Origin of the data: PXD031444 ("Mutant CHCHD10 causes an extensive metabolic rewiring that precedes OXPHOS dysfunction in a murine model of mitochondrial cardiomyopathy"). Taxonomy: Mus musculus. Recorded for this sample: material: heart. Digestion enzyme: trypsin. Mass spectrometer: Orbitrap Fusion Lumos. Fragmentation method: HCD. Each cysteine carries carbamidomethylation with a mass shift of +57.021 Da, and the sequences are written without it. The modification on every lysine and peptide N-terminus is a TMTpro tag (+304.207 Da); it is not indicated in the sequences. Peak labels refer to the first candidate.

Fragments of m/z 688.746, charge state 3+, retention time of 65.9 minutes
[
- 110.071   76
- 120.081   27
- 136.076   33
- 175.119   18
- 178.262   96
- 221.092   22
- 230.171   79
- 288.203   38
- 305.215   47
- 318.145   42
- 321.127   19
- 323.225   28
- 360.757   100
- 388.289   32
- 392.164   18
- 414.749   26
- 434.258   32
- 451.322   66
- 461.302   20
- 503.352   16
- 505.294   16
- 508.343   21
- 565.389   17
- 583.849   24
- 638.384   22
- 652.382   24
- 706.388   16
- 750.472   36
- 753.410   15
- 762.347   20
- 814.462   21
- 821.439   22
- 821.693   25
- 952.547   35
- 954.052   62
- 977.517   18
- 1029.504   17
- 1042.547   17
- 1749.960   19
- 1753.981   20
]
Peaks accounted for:
  120.081 F immonium
  305.215 intact tag
  434.258 b1
  451.322 y1
  508.343 y2
  977.517 b6
Proposed sequence: ELSLDDFKGK
Reliability: fairly confident
Monoisotopic mass: 2063.2084 Da; Explained intensity: 16%; Cleavages seen: 4 of 9; Precursor neutral mass: 2063.216 Da; Order not shown by the fragments: L2-D6, F7-K8